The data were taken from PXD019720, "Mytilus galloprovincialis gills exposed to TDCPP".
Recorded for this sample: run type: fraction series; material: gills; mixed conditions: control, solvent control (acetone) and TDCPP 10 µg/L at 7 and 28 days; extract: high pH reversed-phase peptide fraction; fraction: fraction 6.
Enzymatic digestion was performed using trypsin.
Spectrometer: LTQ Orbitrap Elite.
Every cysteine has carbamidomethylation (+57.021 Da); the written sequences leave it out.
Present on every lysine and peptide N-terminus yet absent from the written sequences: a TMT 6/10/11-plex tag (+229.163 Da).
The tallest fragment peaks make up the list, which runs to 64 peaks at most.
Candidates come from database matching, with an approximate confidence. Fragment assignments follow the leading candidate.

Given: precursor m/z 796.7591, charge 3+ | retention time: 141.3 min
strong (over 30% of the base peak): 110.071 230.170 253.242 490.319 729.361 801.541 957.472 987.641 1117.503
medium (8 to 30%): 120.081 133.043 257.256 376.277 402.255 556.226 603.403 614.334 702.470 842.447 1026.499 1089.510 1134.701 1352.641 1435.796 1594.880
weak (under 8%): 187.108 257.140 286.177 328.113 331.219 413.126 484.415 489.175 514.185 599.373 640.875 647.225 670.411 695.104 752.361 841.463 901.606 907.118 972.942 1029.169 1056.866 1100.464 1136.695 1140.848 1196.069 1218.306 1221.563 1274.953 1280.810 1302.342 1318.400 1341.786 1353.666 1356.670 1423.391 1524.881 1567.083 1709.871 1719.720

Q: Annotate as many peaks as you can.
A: y1 +K = 376.277 | y2 +N = 490.319 | y3 +I = 603.403 | y4 +V = 702.470 | y5 +V = 801.541 | y7 +SV = 987.641 | y8 +F = 1134.701 | b1 +T = 331.219 | b2 +A = 402.255 | b4 +PD = 614.334 | b5 +D = 729.361 | b6 +I = 842.447 | b7 +D = 957.472 | b8 +C = 1117.503 | a8 = 1089.510 | int(SV) = 187.108 | int(SVV) = 286.177 | int(PDD) = 328.113 | int(DCH) = 413.126 | int(PDDID) = 556.226 | imm(H) = 110.071 | imm(F) = 120.081 | imm(C(cam)) = 133.043 | intact tag = 230.170

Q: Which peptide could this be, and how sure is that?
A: TAPDDIDCHFSVVVINK - near certain, 99%

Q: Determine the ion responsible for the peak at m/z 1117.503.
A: The ion b8 gives the peak at m/z 1117.503; it corresponds to the first 8 residues (TAPDDIDC), charge 1+.